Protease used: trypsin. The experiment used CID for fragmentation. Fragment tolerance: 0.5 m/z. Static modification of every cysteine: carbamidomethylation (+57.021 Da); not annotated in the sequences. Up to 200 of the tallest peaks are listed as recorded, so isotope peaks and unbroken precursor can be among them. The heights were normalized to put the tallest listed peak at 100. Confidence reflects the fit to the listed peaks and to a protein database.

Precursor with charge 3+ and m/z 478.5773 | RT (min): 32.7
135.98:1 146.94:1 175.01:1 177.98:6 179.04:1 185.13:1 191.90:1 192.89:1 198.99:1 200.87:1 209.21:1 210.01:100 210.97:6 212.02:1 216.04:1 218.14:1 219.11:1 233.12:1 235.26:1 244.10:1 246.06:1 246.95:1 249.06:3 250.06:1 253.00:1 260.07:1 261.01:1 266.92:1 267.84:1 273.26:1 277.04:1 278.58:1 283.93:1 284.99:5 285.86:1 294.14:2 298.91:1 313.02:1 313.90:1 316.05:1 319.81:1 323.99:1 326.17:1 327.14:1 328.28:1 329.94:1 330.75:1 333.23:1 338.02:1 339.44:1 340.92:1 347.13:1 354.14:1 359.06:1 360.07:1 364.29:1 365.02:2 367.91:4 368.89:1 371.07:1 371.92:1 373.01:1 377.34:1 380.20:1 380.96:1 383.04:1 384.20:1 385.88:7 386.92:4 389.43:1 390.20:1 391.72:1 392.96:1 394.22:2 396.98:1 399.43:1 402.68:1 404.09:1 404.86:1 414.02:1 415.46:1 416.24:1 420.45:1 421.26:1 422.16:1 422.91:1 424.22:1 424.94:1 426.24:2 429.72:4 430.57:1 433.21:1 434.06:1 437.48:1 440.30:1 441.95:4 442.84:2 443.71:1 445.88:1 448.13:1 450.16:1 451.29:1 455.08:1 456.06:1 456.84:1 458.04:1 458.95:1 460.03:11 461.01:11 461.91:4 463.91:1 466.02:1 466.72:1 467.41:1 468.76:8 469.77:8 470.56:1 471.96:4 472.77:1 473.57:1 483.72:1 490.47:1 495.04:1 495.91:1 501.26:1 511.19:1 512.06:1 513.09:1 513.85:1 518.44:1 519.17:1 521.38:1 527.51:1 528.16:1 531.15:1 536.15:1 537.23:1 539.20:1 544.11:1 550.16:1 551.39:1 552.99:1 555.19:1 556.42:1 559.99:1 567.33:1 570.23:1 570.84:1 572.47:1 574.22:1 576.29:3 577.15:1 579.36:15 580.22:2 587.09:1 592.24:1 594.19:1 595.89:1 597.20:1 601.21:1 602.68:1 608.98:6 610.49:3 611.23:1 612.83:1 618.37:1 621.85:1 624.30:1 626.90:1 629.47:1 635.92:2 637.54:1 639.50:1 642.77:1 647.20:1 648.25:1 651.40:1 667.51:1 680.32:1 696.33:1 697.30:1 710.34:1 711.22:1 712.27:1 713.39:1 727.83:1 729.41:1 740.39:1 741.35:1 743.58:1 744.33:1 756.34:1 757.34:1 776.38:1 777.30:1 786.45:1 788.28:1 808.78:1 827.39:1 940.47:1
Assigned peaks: 576.29 is y5 | 579.36 is y10++ | 394.22 is b6++ | 429.72 is b7++ | 608.98 is b10++ | 249.06 is a2 | 577.15 is y5 isotope
Sequence: YIRPQEAGWDAK
Certainty: 0.99
Mods: none; Formula: C65H96N18O19; Mass error: +0.1 ppm; Share of listed intensity explained: 10%; Cleavages seen: 4 of 11; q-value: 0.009; Order not fixed by the main ion series: Y1-I2, R3-E6, G8-D10, A11-K12